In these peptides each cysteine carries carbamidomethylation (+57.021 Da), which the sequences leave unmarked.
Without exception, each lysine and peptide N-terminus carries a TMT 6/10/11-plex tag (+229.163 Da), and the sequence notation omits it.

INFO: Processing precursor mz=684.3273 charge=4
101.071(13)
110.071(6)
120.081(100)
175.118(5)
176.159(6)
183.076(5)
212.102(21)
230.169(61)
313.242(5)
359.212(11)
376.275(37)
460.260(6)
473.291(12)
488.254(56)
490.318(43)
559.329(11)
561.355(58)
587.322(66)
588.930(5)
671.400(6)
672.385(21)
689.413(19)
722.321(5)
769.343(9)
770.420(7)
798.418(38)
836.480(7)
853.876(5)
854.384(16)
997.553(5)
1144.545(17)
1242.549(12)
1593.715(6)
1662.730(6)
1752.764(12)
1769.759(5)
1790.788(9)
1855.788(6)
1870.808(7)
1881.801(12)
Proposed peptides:
1. EEVPNPPPDFFTCTFQANK and a calcium ion in place of two protons (+37.947 Da), position not fixed by the fragments	90%
Source protein: Anoctamin (NEMVEDRAFT_v1g79192, A7REV0)
Location: 98-116
Peak annotations:
- 376.275: y1
- 490.318: y2
- 561.355: y3
- 689.413: y4
- 836.480: y5
- 359.212: b1
- 488.254: b2
- 587.322: b3
- 798.418: b5
- 1242.549: b9
- 473.291: y2-NH3
- 671.400: y4-H2O
- 672.385: y4-NH3
- 460.260: a2
- 559.329: a3
- 770.420: a5
- 212.102: int PN
- 101.071: Q immonium
- 120.081: F immonium
- 230.169: intact tag

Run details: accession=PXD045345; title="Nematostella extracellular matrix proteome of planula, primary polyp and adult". Taxonomy: Nematostella vectensis. Experimental condition: material: decellularized mesoglea (extracellular matrix). The sample was digested using trypsin. Which instrument? Q Exactive.